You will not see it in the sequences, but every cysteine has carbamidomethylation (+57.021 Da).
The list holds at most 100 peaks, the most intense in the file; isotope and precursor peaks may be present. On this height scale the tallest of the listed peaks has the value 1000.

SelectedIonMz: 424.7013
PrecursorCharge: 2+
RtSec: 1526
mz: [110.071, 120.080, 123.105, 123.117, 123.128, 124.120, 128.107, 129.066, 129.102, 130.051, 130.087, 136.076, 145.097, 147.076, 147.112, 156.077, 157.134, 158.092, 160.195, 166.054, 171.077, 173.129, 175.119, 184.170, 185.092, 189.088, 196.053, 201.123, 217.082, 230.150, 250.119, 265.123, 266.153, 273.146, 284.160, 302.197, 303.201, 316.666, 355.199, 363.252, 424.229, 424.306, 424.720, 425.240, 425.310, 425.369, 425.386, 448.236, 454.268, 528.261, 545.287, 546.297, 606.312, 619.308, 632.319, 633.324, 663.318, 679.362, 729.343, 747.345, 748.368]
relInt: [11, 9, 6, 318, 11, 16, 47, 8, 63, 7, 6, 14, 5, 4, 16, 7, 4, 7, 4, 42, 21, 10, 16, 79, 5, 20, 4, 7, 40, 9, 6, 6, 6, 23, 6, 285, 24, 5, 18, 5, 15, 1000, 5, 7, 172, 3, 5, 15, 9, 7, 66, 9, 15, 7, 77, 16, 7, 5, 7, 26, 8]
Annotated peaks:
* 158.092 = y(1)-17
* 175.119 = y(1)
* 189.088 = a(2)
* 217.082 = b(2)
* 273.146 = y(4)^2
* 316.666 = y(5)^2
* 448.236 = y(3)
* 528.261 = y(4)-17
* 545.287 = y(4)
* 632.319 = y(5)
* 633.324 = y(5) 13C
* 729.343 = y(6)-18
* 747.345 = y(6)
Candidate: TDSPCLR
Assignment confidence: 0.99
Modifications: only the fixed ones
Chemical formula: C33H57N11O13S
Share of listed intensity explained: 12%
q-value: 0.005
Source protein: Aspartyl aminopeptidase (dnpep, F1QRP8)
Observed mass: 847.388 Da
Termini: one end was not made by the enzyme

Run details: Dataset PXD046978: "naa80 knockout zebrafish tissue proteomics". The biological source of the sample is Danio rerio. Proteins were subjected to digestion with trypsin. Which instrument and fragmentation? Orbitrap Exploris 480 and HCD.